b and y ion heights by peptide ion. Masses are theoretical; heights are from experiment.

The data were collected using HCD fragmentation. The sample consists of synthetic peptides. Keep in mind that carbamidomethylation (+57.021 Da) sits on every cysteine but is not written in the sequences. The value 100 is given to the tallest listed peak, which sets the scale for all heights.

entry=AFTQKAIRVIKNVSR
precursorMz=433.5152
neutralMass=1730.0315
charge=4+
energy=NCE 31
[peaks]
175.119=43 = y1
181.113=1 = y3 2+
219.113=18 = b2
238.135=4 = y4 2+
262.151=29 = y2
361.219=22 = y3
385.916=5 = y10 3+
428.614=9 = y11 3+
457.614=2 = b12 3+
458.772=2 = b8 2+
471.300=5 = y12 3+
475.262=25 = y4
486.309=6 = y8 2+
490.637=4 = b13 3+
504.983=100 = y13 3+
508.306=13 = b9 2+
542.851=15 = y9 2+
554.005=34 = y14 3+
578.370=51 = y10 2+
603.357=7 = y5
628.896=5 = b11 2+
642.417=70 = y11 2+
685.917=2 = b12 2+
706.446=13 = y12 2+
756.970=3 = y13 2+

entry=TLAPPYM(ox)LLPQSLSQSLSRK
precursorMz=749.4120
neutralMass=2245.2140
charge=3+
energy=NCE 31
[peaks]
147.113=4 = y1
215.139=90 = b2
286.176=23 = b3
303.214=2 = y2
359.714=3 = y6 2+
383.229=2 = b4
390.246=9 = y3
403.230=13 = y7 2+
459.772=6 = y8 2+
503.288=3 = y9 2+
503.330=5 = y4
590.362=23 = y5
615.844=28 = y11 2+
643.345=3 = b6
672.386=6 = y12 2+
718.421=20 = y6
728.928=3 = y13 2+
805.453=51 = y7
883.977=4 = y15 2+
903.464=1 = b8
918.537=10 = y8
932.503=40 = y16 2+
981.030=100 = y17 2+
1005.569=18 = y9
1016.548=19 = y18 2+
1016.549=19 = b9
1133.627=3 = y10
1230.680=45 = y11
1343.764=4 = y12
1456.848=1 = y13

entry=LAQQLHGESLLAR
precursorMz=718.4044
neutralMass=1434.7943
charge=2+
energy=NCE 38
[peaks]
175.119=64 = y1
185.128=21 = b2
246.156=9 = y2
313.187=25 = b3
441.246=12 = b4
441.743=22 = y8 2+
559.356=28 = y5
688.399=11 = y6
745.420=91 = y7
882.479=100 = y8
995.563=36 = y9
1123.622=16 = y10
1251.680=5 = y11